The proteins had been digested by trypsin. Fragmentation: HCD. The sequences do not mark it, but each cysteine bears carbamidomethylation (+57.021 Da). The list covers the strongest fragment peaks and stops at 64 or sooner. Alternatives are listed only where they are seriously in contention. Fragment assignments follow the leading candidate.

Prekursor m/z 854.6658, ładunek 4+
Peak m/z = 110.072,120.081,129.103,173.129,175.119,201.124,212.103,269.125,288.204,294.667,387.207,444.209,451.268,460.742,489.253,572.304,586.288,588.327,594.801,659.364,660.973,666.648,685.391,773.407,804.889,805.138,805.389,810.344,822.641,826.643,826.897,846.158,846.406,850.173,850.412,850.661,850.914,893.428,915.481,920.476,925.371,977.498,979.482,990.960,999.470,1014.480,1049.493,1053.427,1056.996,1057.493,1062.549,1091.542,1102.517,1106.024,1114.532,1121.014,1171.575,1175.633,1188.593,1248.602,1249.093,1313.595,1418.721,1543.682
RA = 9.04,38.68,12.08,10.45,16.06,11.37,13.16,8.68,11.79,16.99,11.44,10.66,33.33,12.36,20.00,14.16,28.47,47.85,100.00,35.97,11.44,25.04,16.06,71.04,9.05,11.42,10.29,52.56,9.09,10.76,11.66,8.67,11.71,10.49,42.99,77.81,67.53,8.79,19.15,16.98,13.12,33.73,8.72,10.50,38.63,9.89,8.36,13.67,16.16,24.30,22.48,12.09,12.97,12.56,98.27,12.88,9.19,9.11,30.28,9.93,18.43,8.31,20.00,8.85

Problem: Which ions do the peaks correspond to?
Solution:
110.072 → imm H
120.081 → imm F
173.129 → a2
175.119 → y1
201.124 → b2
212.103 → int(PN)
269.125 → int(PNG)
288.204 → y2
294.667 → y4^2+
387.207 → y6^2+
444.209 → b5
451.268 → y3
460.742 → y7^2+
489.253 → y8^2+
572.304 → b6
586.288 → y10-17^2+
588.327 → y4
594.801 → y10^2+
659.364 → y5
666.648 → y16^3+
685.391 → b7
773.407 → y6
810.344 → int(PDRYYD)
850.412 → p-17^4+
850.661 → p-17^4+ 13C
850.914 → p-17^4+ 13C2
893.428 → y14^2+
915.481 → b9
920.476 → y7
977.498 → y8
990.960 → y16-17^2+
999.470 → y16^2+
1062.549 → b10
1091.542 → y9
1106.024 → b19-17^2+
1114.532 → b19^2+
1121.014 → y18^2+
1171.575 → y10-17
1175.633 → b11
1188.593 → y10
1248.602 → b22^2+
1249.093 → b22^2+ 13C
1418.721 → b13

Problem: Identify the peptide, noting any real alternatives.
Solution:
- LSAGDKLTEFLQDPDRYYDPNGFNAHYLR (firm)

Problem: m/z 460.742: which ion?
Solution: What appears at m/z 460.742 is y7^2+, namely the last 7 residues (FNAHYLR), charge 2+.

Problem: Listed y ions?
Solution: y1, y2, y3, y4, y5, y6, y7, y8, y9, y10, y14, y16 and y18.

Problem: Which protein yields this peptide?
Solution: Galactosylceramide sulfotransferase (GAL3ST1, Q99999), residues 187 to 215.